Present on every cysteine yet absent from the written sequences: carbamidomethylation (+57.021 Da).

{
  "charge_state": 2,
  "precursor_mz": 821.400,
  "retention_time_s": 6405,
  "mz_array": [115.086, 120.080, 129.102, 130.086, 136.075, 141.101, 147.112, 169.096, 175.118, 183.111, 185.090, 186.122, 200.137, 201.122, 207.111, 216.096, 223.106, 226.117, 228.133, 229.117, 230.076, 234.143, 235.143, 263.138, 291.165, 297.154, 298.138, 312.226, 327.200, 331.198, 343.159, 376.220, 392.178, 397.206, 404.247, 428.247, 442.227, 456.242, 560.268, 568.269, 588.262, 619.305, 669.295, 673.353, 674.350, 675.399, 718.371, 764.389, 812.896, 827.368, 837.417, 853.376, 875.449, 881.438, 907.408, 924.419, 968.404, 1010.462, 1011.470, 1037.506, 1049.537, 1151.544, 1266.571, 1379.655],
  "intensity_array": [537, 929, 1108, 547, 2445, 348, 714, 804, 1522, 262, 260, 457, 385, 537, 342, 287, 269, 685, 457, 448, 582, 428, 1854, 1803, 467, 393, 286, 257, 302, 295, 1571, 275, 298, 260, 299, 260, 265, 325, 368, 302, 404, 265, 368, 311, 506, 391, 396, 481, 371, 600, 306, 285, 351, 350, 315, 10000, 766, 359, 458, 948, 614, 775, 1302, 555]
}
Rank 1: VYLDNLPSAAMYER - firm
PTMs: none
Chemical formula: C73H112N18O23S
Monoisotopic mass: 1640.7868 Da
Bonds covered: 8 of 13
Neutral mass: 1640.785 Da
Identified fragments:
136.075: imm Y
175.118: y1
185.090: internal PS
200.137: internal NL-CO
201.122: internal LD-CO
228.133: internal NL
229.117: internal LD
230.076: internal DN
235.143: a2
263.138: b2
343.159: internal LDN
376.220: b3
392.178: internal YLD
456.242: internal LDNL
588.262: b5-NH3
669.295: y5
718.371: b6
827.368: y7
924.419: y8
1037.506: y9
1151.544: y10
1266.571: y11
1379.655: y12

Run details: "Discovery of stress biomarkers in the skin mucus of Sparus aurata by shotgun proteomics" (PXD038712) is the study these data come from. The sample was prepared from Sparus aurata. Conditions of this sample: material: skin mucus; treatment: hypoxia. The proteins underwent trypsin digestion. The peptides were measured on Q Exactive.